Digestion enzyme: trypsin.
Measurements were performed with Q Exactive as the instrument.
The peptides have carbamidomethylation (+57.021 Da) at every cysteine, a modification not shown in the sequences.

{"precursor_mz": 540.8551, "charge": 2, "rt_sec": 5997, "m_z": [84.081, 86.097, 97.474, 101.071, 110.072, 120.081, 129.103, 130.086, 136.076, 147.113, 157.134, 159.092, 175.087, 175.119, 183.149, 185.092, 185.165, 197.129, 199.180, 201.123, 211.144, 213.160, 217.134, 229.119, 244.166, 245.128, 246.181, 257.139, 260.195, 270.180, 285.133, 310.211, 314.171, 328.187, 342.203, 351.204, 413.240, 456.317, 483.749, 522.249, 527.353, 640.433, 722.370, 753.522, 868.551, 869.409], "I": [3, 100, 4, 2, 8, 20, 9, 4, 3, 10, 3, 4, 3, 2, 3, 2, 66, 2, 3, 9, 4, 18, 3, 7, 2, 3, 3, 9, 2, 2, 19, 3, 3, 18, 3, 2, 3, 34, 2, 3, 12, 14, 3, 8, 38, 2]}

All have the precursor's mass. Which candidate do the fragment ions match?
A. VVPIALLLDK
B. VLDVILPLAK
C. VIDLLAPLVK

Option C.

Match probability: 0.99
Ions assigned:
ion	m/z
immonium K-NH3	84.081
immonium L/I	86.097
y(1)-H2O	129.103
y(1)-NH3	130.086
y(1)	147.113
int(PL-CO)	183.149
a(2)	185.165
int(ID-CO)	201.123
int(PL)	211.144
b(2)	213.160
int(ID)	229.119
y(2)	246.181
int(PLV)	310.211
b(3)	328.187
int(IDL)	342.203
int(DLLA)	413.240
y(4)	456.317
y(5)	527.353
y(6)	640.433
y(7)	753.522
y(8)	868.551